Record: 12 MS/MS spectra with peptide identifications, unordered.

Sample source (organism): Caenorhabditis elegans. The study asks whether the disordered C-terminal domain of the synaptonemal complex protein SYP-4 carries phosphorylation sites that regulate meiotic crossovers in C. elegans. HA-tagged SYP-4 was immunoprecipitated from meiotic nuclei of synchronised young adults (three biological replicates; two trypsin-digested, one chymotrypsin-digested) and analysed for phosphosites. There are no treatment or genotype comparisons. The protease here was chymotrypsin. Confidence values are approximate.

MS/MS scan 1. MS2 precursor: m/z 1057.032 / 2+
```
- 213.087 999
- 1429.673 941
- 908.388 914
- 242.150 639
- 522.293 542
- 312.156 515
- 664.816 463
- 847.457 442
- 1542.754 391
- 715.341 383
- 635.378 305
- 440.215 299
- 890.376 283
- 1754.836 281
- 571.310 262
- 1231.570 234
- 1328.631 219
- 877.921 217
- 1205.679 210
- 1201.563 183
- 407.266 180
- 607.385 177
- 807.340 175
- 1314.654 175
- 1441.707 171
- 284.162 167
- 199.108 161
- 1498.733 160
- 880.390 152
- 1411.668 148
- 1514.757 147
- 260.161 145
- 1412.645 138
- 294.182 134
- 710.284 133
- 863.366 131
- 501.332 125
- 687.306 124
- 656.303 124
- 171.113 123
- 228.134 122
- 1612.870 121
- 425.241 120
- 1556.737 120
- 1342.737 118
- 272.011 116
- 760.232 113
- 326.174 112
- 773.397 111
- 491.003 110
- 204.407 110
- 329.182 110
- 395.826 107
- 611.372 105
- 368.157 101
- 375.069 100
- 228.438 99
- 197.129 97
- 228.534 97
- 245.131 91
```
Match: TPNGSAENHPPVIDLPDVQL, 90%
Elemental formula: C92H145N25O32
Protein match: Protein arginine N-methyltransferase 5 (prmt-5, P46580)
Stretches of unproven order: T1-P2, N3-N8, P10-V12, P16-D17, Q19-L20
Labelled peaks: 260.161 y2 +QL, 571.310 y5 +PDV, 1205.679 y11, 1342.737 y12 +H, 199.108 b2 +TP, 908.388 b9, 1201.563 b12 +PPV, 1314.654 b13 +I, 1429.673 b14 +D, 715.341 b14++, 1542.754 b15 +L, 1754.836 b17 +PD, 877.921 b17++, 242.150 y2-H2O, 890.376 b9-H2O, 1411.668 b14-H2O, 1412.645 b14-NH3, 171.113 a2, 880.390 a9, 1514.757 a15, 294.182 PPV internal, 312.156 PDV internal, 326.174 DLP internal, 407.266 PPVI internal, 425.241 PVID internal, 440.215 PDVQ internal, 522.293 PPVID internal, 635.378 PPVIDL internal

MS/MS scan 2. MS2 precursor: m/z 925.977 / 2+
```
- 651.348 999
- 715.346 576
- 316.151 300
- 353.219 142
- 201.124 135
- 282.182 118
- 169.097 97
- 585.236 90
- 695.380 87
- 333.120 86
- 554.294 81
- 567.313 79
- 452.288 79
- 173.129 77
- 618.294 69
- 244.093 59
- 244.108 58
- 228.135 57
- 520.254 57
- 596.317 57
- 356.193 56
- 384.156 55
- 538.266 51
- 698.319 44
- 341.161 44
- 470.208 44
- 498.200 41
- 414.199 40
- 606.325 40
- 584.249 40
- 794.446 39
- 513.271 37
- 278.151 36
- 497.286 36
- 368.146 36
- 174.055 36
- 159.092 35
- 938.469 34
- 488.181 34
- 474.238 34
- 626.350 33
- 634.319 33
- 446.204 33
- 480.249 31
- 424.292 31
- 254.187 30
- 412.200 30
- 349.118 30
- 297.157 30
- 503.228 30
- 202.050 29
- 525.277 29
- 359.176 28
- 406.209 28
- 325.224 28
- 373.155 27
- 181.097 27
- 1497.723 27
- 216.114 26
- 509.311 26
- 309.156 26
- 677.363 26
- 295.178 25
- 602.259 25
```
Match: GWPALAVDQVVPPM[Oxidation]QNL, 99%
Elemental formula: C84H131N21O24S
Protein match: Aspartic protease 1 (asp-1, G5EEI4)
Stretches of unproven order: G1-W2, D8-Q9, P13-L17
Labelled peaks: 618.294 y5, 715.346 y6 +P, 244.108 b2 +GW, 341.161 b3 +P, 412.200 b4 +A, 525.277 b5 +L, 596.317 b6 +A, 695.380 b7 +V, 938.469 b9 +DQ, 228.135 y2-H2O, 356.193 y3-H2O, 503.228 y4-H2O, 554.294 y5-CH4SO, 651.348 y6-CH4SO, 698.319 y6-NH3, 216.114 a2, 497.286 a5, 282.182 PAL internal, 353.219 PALA internal, 373.155 PM[Oxidation]Q internal, 414.199 AVDQ internal, 452.288 PALAV internal, 470.208 PPM[Oxidation]Q internal, 567.313 PALAVD internal, 584.249 PPM[Oxidation]QN internal, 159.092 W immonium

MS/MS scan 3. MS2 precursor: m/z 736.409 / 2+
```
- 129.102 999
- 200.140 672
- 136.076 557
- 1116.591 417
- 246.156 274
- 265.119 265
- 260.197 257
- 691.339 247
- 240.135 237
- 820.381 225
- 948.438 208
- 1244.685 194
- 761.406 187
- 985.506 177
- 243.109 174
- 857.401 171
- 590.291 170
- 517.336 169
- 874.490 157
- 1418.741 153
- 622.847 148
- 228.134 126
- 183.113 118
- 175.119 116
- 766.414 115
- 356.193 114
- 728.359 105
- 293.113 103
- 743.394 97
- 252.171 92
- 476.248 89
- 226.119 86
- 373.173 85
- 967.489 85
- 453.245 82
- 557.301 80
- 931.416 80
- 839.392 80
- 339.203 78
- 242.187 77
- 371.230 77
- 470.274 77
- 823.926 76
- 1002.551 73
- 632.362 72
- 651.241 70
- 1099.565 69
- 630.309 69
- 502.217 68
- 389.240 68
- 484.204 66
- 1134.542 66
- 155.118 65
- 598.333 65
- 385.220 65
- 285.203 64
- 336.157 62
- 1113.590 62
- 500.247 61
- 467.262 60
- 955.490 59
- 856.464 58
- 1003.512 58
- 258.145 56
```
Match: NLKNQIEDKEKL, 99%
Elemental formula: C63H110N18O22
Protein match: Heat shock 70 kDa protein C (hsp-3, P27420)
Stretches of unproven order: N1-L2, K11-L12
Labelled peaks: 260.197 y2 +KL, 389.240 y3 +E, 517.336 y4 +K, 632.362 y5 +D, 761.406 y6 +E, 874.490 y7 +I, 1002.551 y8 +Q, 1116.591 y9 +N, 1244.685 y10 +K, 622.847 y10++, 228.134 b2 +NL, 470.274 b4 +KN, 598.333 b5 +Q, 955.490 b8 +IED, 242.187 y2-H2O, 371.230 y3-H2O, 743.394 y6-H2O, 1099.565 y9-NH3, 339.203 b3-NH3, 453.245 b4-NH3, 200.140 a2, 356.193 NQI internal, 373.173 EDK internal, 502.217 EDKE internal

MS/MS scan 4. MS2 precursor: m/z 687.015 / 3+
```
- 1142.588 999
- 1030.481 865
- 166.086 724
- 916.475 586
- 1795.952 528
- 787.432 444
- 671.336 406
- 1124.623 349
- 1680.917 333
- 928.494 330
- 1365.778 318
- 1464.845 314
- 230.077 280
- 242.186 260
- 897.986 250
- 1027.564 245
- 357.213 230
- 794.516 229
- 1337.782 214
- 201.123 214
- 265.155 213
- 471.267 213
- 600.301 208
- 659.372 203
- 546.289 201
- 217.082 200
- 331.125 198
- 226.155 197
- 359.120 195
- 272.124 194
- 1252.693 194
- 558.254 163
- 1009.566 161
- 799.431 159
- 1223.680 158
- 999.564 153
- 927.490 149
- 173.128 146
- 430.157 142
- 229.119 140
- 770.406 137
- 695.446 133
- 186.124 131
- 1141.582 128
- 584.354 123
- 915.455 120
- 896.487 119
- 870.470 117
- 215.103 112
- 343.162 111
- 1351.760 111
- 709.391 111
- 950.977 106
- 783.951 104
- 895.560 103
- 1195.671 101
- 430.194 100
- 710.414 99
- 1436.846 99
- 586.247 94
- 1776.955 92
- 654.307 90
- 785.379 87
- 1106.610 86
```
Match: KRADISEDDLEQLREEL, 99%
Elemental formula: C85H143N25O34
Protein match: ATP-dependent RNA helicase SUV3 homolog, mitochondrial (C08F8.2, Q17828)
Stretches of unproven order: K1-D4, S6-D8, R14-L17
Labelled peaks: 546.289 y4, 659.372 y5 +L, 787.432 y6 +Q, 916.475 y7 +E, 471.267 b4, 584.354 b5 +I, 915.455 b8 +SED, 1030.481 b9 +D, 770.406 y6-NH3

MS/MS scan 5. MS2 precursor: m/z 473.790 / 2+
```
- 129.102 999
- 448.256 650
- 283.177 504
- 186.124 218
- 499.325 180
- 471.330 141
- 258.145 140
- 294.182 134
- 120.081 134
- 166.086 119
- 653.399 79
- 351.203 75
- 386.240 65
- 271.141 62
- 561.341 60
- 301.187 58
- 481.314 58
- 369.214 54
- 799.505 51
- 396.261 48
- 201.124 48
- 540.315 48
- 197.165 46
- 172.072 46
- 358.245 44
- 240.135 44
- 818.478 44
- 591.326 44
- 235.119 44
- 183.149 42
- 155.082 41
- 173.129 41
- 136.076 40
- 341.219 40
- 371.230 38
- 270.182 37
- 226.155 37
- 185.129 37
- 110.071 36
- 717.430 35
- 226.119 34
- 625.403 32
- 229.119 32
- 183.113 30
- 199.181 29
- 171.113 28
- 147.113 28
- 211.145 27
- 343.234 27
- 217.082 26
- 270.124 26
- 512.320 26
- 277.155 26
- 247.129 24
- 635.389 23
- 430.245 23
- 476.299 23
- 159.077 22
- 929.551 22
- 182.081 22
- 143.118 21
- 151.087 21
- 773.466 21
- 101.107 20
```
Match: KTGVIPGKF, 99%
Elemental formula: C45H75N11O11
Protein match: ABC transporter domain-containing protein (pmp-5, H2L034)
Stretches of unproven order: G3-V4
Labelled peaks: 166.086 y1 +F, 294.182 y2 +K, 351.203 y3 +G, 448.256 y4 +P, 561.341 y5 +I, 717.430 y7 +GV, 818.478 y8 +T, 386.240 b4, 499.325 b5 +I, 653.399 b7 +PG, 277.155 y2-NH3, 430.245 y4-H2O, 369.214 b4-NH3, 481.314 b5-H2O, 635.389 b7-H2O, 101.107 a1, 358.245 a4, 471.330 a5, 625.403 a7, 240.135 TGV-H2O internal, 258.145 TGV internal, 270.182 GVI internal, 283.177 PGK internal, 371.230 TGVI internal, 396.261 IPGK internal, 120.081 F immonium

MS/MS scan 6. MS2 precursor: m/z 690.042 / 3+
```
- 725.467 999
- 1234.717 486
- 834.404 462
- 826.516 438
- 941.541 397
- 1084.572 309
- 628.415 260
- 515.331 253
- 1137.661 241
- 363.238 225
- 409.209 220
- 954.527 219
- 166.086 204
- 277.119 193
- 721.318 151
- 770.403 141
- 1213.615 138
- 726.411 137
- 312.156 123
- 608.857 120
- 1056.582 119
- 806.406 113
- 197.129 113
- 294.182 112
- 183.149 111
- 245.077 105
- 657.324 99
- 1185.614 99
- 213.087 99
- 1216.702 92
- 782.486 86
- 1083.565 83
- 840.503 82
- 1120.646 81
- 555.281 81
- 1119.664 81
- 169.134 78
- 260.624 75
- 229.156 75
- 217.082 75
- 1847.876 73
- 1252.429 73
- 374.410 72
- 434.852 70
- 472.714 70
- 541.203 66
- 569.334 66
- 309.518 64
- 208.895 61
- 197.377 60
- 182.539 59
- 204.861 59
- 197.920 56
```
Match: SKAGTEM[Oxidation]IPPVDTPIGRLGL, 90%
Elemental formula: C90H154N24O29S
Protein match: Nitrilase and fragile histidine triad fusion protein NitFhit (nft-1, O76463)
Stretches of unproven order: S1-M7, P10-V11, G16-L20
Labelled peaks: 515.331 y5, 628.415 y6 +I, 725.467 y7 +P, 363.238 y7++, 826.516 y8 +T, 941.541 y9 +D, 1137.661 y11 +PV, 569.334 y11++, 1234.717 y12 +P, 721.318 b7, 834.404 b8 +I, 1119.664 y11-H2O, 1120.646 y11-NH3, 1216.702 y12-H2O, 608.857 y12-H2O++, 657.324 b7-CH4SO, 770.403 b8-CH4SO, 555.281 b11-H2O++, 806.406 a8, 169.134 PV-CO internal, 197.129 PV internal, 217.082 DT internal, 294.182 PPV internal, 312.156 PVD internal, 409.209 PPVD internal

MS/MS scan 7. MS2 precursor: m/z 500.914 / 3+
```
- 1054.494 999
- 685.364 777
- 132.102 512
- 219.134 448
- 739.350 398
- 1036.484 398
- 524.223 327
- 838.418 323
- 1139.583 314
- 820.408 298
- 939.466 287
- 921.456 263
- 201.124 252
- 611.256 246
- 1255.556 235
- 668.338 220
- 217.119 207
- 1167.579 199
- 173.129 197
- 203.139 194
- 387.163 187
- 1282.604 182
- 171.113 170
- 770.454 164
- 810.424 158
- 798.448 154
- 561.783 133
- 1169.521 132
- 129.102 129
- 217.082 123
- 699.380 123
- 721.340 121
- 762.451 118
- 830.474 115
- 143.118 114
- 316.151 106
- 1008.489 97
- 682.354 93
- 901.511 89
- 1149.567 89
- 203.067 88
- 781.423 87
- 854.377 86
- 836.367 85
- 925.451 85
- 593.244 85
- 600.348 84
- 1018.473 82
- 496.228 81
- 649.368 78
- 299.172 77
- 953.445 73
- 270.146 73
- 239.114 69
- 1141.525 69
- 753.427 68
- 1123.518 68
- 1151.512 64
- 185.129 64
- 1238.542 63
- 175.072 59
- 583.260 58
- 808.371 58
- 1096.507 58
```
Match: DRDHSKVTDIDSL, 99%
Elemental formula: C61H101N19O25
Protein match: Putative phospholipase B-like 3 (Y54F10AM.8, Q9BL07)
Stretches of unproven order: D1-D3
Labelled peaks: 132.102 y1 +L, 219.134 y2 +S, 387.163 b3 +DRD, 524.223 b4 +H, 611.256 b5 +S, 739.350 b6 +K, 838.418 b7 +V, 939.466 b8 +T, 1054.494 b9 +D, 1167.579 b10 +I, 1282.604 b11 +D, 201.124 y2-H2O, 316.151 y3-H2O, 593.244 b5-H2O, 721.340 b6-H2O, 820.408 b7-H2O, 921.456 b8-H2O, 1036.484 b9-H2O, 1149.567 b10-H2O, 496.228 a4, 583.260 a5, 810.424 a7, 1139.583 a10, 175.072 DS-CO internal, 203.067 DS internal, 217.082 TD internal

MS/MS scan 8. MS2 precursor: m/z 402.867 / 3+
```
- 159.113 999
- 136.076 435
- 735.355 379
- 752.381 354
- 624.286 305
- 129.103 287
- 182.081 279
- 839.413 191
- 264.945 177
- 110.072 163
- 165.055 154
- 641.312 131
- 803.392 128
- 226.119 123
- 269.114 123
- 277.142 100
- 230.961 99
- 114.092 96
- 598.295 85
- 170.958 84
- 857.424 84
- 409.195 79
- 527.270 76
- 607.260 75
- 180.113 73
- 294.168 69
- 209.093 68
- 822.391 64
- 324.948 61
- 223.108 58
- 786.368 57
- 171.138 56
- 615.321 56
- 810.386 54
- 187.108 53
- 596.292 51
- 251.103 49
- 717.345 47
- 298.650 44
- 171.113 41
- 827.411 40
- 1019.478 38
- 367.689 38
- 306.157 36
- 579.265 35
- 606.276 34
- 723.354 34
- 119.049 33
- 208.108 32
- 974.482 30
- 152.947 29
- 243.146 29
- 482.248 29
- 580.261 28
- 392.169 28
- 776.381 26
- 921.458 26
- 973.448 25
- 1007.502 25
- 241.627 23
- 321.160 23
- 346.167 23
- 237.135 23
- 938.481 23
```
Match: SVHRDTNKSY, 85%; or something unlisted, 15%
Elemental formula: C50H79N17O18
Protein match: Putative transcription elongation factor S-II (T24H10.1, P52652)
Stretches of unproven order: S1-V2, H3-N7
Labelled peaks: 182.081 y1 +Y, 269.114 y2 +S, 187.108 b2 +SV, 810.386 b7, 938.481 b8 +K, 251.103 y2-H2O, 306.157 b3-H2O, 921.458 b8-NH3, 1007.502 b9-H2O, 159.113 a2, 409.195 HRD internal, 110.072 H immonium, 136.076 Y immonium

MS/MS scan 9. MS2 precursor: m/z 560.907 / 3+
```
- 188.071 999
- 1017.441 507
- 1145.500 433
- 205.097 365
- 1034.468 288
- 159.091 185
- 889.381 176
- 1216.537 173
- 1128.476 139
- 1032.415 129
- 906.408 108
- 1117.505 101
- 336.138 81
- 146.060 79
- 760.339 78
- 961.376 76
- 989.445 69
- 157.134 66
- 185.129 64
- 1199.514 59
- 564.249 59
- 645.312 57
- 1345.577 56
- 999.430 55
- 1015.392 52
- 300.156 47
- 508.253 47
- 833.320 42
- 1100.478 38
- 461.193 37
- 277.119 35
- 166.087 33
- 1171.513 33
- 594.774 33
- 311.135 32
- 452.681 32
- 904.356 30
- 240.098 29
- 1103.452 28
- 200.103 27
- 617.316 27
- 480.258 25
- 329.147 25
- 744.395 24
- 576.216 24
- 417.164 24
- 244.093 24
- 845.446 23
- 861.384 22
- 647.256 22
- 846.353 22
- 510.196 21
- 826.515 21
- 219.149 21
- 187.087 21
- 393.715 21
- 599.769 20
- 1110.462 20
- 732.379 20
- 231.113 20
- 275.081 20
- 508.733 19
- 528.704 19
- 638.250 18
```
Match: LADAHHDEQQAEMW, 99%
Elemental formula: C71H101N21O25S
Stretches of unproven order: L1-A2, A4-H5
Labelled peaks: 205.097 y1 +W, 336.138 y2 +M, 461.193 y11+++, 185.129 b2 +LA, 300.156 b3 +D, 508.253 b5 +AH, 645.312 b6 +H, 760.339 b7 +D, 889.381 b8 +E, 1017.441 b9 +Q, 1145.500 b10 +Q, 1216.537 b11 +A, 1345.577 b12 +E, 187.087 y1-H2O, 647.256 y5-NH3, 904.356 y7-NH3, 999.430 b9-H2O, 1128.476 b10-NH3, 564.249 b10-H2O++, 1199.514 b11-NH3, 599.769 b11-H2O++, 157.134 a2, 480.258 a5, 617.316 a6, 861.384 a8, 989.445 a9, 1117.505 a10, 200.103 QA internal, 311.135 QAE-H2O internal, 329.147 QAE internal, 510.196 HDEQ internal, 159.091 W immonium

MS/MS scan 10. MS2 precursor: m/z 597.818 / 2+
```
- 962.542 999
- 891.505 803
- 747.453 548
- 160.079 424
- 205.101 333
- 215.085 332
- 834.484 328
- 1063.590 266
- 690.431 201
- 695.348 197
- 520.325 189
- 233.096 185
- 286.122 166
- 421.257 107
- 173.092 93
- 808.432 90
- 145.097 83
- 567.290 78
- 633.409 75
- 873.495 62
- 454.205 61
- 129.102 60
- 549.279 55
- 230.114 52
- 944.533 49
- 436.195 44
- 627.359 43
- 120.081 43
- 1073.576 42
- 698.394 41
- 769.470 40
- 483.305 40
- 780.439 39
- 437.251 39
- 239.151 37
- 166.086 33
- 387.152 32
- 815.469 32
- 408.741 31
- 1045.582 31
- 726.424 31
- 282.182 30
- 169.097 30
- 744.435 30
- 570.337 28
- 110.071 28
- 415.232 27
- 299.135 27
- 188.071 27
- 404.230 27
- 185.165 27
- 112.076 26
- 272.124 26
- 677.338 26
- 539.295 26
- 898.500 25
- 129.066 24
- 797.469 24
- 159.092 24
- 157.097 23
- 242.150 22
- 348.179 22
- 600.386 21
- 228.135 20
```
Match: MTAGSGGIVRVF, 99%
Elemental formula: C52H87N15O15S
Protein match: WD_REPEATS_REGION domain-containing protein (CELE_Y111B2A.12, E0R7L2)
Stretches of unproven order: R10-V11
Labelled peaks: 166.086 y1 +F, 421.257 y3 +RV, 520.325 y4 +V, 633.409 y5 +I, 690.431 y6 +G, 747.453 y7 +G, 834.484 y8 +S, 891.505 y9 +G, 962.542 y10 +A, 1063.590 y11 +T, 233.096 b2 +MT, 404.230 y3-NH3, 408.741 y8-H2O++, 873.495 y9-H2O, 437.251 y9-H2O++, 944.533 y10-H2O, 1045.582 y11-H2O, 215.085 b2-H2O, 286.122 b3-H2O, 205.101 a2, 129.066 AG internal, 145.097 TA-CO internal, 173.092 TA internal, 228.135 GGI internal, 230.114 TAG internal, 120.081 F immonium

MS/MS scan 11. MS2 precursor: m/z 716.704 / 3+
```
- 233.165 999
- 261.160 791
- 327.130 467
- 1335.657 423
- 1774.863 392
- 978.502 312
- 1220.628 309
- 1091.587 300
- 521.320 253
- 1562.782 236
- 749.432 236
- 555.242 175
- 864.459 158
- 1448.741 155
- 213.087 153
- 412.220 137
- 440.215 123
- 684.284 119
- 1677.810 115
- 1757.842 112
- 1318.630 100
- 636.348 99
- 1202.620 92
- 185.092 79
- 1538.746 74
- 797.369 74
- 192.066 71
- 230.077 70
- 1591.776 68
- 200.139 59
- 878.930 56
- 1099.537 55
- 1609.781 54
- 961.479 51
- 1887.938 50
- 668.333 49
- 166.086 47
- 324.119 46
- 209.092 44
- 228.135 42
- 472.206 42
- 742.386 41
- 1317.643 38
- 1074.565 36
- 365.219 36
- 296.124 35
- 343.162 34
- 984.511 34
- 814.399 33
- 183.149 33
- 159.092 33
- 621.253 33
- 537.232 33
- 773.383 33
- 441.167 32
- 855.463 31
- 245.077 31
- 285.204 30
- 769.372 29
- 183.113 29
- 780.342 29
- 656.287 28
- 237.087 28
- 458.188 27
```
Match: IFIPDNLDELNDIDRKAF, 99%
Elemental formula: C97H150N24O31
Protein match: Nicalin (nra-2, A5JYX8)
Stretches of unproven order: I1-F2, K16-A17
Labelled peaks: 166.086 y1 +F, 365.219 y3 +KA, 183.113 y3++, 521.320 y4 +R, 636.348 y5 +D, 749.432 y6 +I, 864.459 y7 +D, 978.502 y8 +N, 1091.587 y9 +L, 1220.628 y10 +E, 1335.657 y11 +D, 668.333 y11++, 1448.741 y12 +L, 1562.782 y13 +N, 1677.810 y14 +D, 1774.863 y15 +P, 1887.938 y16 +I, 261.160 b2 +IF, 961.479 y8-NH3, 1074.565 y9-NH3, 1202.620 y10-H2O, 1317.643 y11-H2O, 1318.630 y11-NH3, 773.383 y13-NH3++, 1757.842 y15-NH3, 878.930 y15-H2O++, 1609.781 b14-H2O, 233.165 a2, 185.092 PD-CO internal, 200.139 KA internal, 213.087 PD internal, 228.135 NL internal, 230.077 DN internal, 245.077 DE internal, 285.204 RK internal, 327.130 PDN internal, 343.162 DNL internal, 440.215 IPDN internal, 458.188 DNLD internal, 472.206 NLDE internal, 555.242 PDNLD internal, 684.284 PDNLDE internal

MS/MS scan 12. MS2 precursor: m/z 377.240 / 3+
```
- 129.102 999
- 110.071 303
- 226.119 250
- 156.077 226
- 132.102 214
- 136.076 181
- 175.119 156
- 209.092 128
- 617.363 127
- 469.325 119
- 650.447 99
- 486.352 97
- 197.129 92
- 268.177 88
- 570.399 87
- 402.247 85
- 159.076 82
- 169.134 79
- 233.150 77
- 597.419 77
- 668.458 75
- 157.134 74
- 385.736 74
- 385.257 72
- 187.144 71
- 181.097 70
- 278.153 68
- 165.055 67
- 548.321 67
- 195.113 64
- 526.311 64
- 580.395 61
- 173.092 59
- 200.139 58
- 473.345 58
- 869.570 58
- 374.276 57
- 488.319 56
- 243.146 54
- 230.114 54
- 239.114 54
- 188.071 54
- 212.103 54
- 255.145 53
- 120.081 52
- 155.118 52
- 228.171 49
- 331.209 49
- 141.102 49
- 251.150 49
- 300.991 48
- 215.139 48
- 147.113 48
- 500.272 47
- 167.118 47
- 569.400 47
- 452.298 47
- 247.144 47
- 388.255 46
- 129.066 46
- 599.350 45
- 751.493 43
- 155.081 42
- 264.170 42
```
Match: KRIAKATGATL, 99%
Elemental formula: C49H92N16O14
Protein match: T-complex protein 1 subunit alpha (cct-1, P41988)
Stretches of unproven order: K1-A4, G8-A9
Labelled peaks: 132.102 y1 +L, 233.150 y2 +T, 469.325 b4, 597.419 b5 +K, 668.458 b6 +A, 385.257 b7++ +T, 215.139 y2-H2O, 268.177 b2-NH3, 452.298 b4-NH3, 580.395 b5-NH3, 650.447 b6-H2O, 751.493 b7-H2O